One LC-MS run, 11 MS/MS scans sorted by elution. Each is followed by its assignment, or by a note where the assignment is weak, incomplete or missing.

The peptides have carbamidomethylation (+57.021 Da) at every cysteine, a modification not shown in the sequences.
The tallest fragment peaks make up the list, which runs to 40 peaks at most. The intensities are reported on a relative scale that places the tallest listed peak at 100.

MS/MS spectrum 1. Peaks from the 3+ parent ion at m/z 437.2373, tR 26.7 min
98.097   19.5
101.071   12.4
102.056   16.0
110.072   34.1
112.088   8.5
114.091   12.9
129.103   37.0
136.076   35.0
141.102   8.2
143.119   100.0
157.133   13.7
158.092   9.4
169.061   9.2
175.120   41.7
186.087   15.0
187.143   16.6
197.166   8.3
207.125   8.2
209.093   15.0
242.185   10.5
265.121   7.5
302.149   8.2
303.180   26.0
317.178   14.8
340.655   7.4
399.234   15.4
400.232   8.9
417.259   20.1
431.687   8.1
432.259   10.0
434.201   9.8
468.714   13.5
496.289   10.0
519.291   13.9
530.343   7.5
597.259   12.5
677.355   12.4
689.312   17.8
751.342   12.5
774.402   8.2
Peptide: (fo)-ITRPHGTSGTVR
Estimated confidence: 85%
Calculated monoisotopic mass: 1308.6898 Da
Bonds covered: 6 of 11
Identified fragments:
110.072  imm H
112.088  imm R-NH3
114.091  a1
158.092  y1-NH3
175.120  y1
317.178  b5 2+
399.234  b3
432.259  y4
496.289  b4
519.291  y5
677.355  y7
774.402  b7-NH3

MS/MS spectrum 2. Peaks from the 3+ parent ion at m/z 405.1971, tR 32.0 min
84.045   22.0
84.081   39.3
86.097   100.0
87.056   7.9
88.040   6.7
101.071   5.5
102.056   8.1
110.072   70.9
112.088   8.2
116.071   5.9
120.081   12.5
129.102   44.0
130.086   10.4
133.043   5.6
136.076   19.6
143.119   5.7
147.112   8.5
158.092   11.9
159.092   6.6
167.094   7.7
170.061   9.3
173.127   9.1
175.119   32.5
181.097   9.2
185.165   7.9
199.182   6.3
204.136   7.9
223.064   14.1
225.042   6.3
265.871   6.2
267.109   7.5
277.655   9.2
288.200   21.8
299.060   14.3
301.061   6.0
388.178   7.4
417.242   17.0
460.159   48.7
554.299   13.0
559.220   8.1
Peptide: (fo)-RCDVTHELR
Estimated confidence: 75%
Identified fragments:
84.045  imm E-H2O
86.097  imm L/I
88.040  imm D
102.056  imm E
110.072  imm H
112.088  imm R-NH3
133.043  imm C(cam)
158.092  y1-NH3
175.119  y1
267.109  int(HE)
277.655  y4 2+
288.200  y2
417.242  y3
460.159  b3
554.299  y4
559.220  b4

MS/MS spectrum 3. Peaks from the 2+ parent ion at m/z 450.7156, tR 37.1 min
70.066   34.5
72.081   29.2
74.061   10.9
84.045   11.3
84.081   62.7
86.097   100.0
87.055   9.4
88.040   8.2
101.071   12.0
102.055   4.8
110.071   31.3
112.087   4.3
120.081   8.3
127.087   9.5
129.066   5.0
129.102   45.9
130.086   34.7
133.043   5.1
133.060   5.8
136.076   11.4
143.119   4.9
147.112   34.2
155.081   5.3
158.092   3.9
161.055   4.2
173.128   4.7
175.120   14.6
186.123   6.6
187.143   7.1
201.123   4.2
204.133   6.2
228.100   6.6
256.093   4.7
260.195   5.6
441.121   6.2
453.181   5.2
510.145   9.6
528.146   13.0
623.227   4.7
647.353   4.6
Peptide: (fo)-DCHSLLK
Estimated confidence: 85%
Calculated monoisotopic mass: 899.4171 Da
Bonds covered: 4 of 6
Identified fragments:
84.081  imm K-NH3
86.097  imm L/I
88.040  imm D
110.071  imm H
129.102  y1-H2O
130.086  y1-NH3
133.043  imm C(cam)
147.112  y1
260.195  y2
441.121  b3
510.145  b4-H2O
528.146  b4
623.227  b5-H2O

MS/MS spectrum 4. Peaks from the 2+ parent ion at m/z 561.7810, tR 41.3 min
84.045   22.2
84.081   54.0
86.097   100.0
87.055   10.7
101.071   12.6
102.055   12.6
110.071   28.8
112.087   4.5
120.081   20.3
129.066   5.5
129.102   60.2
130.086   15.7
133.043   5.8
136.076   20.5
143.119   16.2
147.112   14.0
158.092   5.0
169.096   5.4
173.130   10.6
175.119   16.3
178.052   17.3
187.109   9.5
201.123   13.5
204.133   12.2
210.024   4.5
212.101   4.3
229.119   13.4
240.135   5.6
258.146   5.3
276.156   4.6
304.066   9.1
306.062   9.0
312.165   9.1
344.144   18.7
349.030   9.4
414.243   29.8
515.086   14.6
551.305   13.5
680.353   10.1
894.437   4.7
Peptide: (fo)-SLDVEHPAAR
Estimated confidence: 80%
Identified fragments:
84.045  imm E-H2O
86.097  imm L/I
102.055  imm E
110.071  imm H
112.087  imm R-NH3
158.092  y1-NH3
175.119  y1
201.123  a2
229.119  b2
240.135  int(PAA)
276.156  y5 2+
344.144  b3
414.243  y4
551.305  y5
680.353  y6
894.437  y8

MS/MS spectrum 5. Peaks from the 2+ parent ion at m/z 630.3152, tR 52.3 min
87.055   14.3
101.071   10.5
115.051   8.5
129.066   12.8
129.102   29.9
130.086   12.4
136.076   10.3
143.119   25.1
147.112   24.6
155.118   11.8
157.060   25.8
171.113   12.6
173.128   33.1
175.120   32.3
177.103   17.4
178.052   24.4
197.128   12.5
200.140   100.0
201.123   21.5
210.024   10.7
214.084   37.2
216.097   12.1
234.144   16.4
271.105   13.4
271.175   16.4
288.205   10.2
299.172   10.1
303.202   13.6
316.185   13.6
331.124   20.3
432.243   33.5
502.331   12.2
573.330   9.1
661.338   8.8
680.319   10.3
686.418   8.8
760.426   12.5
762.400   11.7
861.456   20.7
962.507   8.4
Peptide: (fo)-GAGGQTEETIIR
Estimated confidence: 85%
Calculated monoisotopic mass: 1258.6153 Da
Bonds covered: 8 of 11
Identified fragments:
101.071  imm Q
129.066  a2
157.060  b2
175.120  y1
214.084  b3
271.105  b4
271.175  y2-NH3
288.205  y2
502.331  y4
760.426  y6
861.456  y7

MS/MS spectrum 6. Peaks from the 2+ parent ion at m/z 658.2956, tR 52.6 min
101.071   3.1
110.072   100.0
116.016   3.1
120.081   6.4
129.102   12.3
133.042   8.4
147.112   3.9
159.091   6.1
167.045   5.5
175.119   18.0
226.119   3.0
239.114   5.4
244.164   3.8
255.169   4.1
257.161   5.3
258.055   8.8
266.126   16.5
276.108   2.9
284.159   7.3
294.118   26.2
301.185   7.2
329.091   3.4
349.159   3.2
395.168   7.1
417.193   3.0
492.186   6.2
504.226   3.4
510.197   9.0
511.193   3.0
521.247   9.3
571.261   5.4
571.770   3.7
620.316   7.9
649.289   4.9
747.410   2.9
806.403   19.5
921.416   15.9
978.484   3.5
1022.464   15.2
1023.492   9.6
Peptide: (fo)-GAHTDWVSCVR
Estimated confidence: 85%
Calculated monoisotopic mass: 1314.5775 Da
Bonds covered: 6 of 10
Identified fragments:
110.072  imm H
133.042  imm C(cam)
159.091  imm W
175.119  y1
239.114  int(HT)
257.161  y2-NH3
266.126  a3
276.108  b3-H2O
294.118  b3
395.168  b4
417.193  y3-NH3
492.186  b5-H2O
504.226  y4-NH3
510.197  b5
521.247  y4
571.261  y9-H2O 2+
620.316  y5
649.289  parent-H2O 2+
806.403  y6
921.416  y7
1022.464  y8

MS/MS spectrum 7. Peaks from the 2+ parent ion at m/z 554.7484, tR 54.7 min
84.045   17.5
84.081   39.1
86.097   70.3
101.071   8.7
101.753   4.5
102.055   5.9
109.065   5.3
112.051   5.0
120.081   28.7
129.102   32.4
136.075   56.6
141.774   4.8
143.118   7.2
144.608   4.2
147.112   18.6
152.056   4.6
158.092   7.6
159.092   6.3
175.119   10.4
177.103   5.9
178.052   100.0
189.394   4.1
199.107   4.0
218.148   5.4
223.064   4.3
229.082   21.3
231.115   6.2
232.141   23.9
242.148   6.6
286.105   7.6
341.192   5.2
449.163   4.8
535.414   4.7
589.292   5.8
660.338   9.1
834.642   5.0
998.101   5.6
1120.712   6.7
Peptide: (fo)-EAGYAEIDGR
Estimated confidence: 85%
Calculated monoisotopic mass: 1107.4833 Da
Bonds covered: 6 of 9
Identified fragments:
84.045  imm E-H2O
86.097  imm L/I
102.055  imm E
136.075  imm Y
158.092  y1-NH3
175.119  y1
229.082  b2
232.141  y2
286.105  b3
449.163  b4
589.292  y5
660.338  y6

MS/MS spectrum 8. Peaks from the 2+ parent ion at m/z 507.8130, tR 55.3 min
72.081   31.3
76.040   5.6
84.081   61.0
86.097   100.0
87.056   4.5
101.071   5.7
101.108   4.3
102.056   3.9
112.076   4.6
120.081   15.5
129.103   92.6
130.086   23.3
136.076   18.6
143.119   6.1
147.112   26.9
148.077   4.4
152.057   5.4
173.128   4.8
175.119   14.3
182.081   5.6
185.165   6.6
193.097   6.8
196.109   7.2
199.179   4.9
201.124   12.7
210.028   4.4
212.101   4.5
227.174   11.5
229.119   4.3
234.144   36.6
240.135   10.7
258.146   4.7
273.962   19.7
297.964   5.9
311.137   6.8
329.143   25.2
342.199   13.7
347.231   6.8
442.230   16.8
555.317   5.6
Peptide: (fo)-GKDILIISK
Estimated confidence: 90%
Calculated monoisotopic mass: 1013.6121 Da
Bonds covered: 6 of 8
Identified fragments:
84.081  imm K-NH3
86.097  imm L/I
101.108  imm K
129.103  y1-H2O
130.086  y1-NH3
147.112  y1
196.109  b2-H2O
234.144  y2
311.137  b3-H2O
329.143  b3
342.199  int(DIL)
347.231  y3
442.230  b4
555.317  b5

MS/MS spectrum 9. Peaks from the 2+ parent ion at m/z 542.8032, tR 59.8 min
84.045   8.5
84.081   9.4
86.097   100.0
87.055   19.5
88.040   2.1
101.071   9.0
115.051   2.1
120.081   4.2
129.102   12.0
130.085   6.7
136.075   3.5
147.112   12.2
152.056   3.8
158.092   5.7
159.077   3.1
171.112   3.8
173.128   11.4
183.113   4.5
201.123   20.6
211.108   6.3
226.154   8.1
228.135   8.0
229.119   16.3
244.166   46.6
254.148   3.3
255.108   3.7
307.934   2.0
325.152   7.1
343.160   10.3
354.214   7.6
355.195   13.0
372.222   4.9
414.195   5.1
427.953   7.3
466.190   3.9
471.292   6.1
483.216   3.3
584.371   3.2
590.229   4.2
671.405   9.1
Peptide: (fo)-SLNASIVQPK
Estimated confidence: 90%
Calculated monoisotopic mass: 1083.5924 Da
Bonds covered: 8 of 9
Identified fragments:
84.045  imm Q-NH3
84.081  imm K-NH3
86.097  imm L/I
87.055  imm N
88.040  a1
101.071  imm Q
129.102  y1-H2O
130.085  y1-NH3
147.112  y1
159.077  int(AS)
201.123  a2
211.108  b2-H2O
226.154  y2-H2O
228.135  int(LN)
229.119  b2
244.166  y2
325.152  b3-H2O
343.160  b3
354.214  y3-H2O
355.195  y3-NH3
372.222  y3
414.195  b4
471.292  y4
483.216  b5-H2O
584.371  y5
671.405  y6

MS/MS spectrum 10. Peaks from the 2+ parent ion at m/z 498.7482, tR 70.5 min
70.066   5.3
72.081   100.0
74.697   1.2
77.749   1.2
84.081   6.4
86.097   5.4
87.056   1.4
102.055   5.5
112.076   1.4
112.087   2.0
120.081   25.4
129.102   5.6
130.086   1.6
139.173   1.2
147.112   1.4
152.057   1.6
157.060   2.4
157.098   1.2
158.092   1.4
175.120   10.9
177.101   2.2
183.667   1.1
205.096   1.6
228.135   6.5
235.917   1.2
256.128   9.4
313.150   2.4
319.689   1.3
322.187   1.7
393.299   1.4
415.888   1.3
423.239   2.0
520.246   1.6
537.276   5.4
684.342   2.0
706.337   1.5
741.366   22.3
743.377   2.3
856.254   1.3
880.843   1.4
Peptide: (fo)-GAVGFNTFR
Estimated confidence: 85%
Calculated monoisotopic mass: 995.4825 Da
Bonds covered: 7 of 8
Identified fragments:
72.081  imm V
87.056  imm N
112.087  imm R-NH3
120.081  imm F
129.102  int(VG-CO)
157.060  b2
157.098  int(VG)
158.092  y1-NH3
175.120  y1
177.101  int(GF-CO)
205.096  int(GF)
228.135  a3
256.128  b3
313.150  b4
322.187  y2
423.239  y3
520.246  y4-NH3
537.276  y4
684.342  y5
741.366  y6

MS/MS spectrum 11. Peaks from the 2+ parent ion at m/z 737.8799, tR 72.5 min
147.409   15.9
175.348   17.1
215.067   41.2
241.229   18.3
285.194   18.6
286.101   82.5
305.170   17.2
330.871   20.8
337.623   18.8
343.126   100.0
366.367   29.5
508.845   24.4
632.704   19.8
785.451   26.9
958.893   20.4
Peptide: (fo)-GEAGFVTPNTLNVK
Estimated confidence: 40%
Identified fragments:
215.067  b2
286.101  b3
343.126  b4
785.451  y7

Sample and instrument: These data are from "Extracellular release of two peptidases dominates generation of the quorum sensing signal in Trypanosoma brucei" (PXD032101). The sample derives from Trypanosoma brucei. The study asks which peptidases bloodstream Trypanosoma brucei release, since these generate the oligopeptide quorum-sensing signal that drives stumpy-form differentiation. Proteins released into serum-free medium by slender forms, stumpy forms and stumpy forms 3 h or 6 h into differentiation were analysed in biological triplicate. Candidate peptidases were then tested by inducible overexpression and knockout in mouse infections. Sample conditions: material: culture supernatant (released proteins); medium: Creek's Minimal Medium without serum; time: stumpy form; extract: acetone-precipitated protein, in-gel trypsin digest. Cleavage enzyme: trypsin. Instrument used: Q Exactive.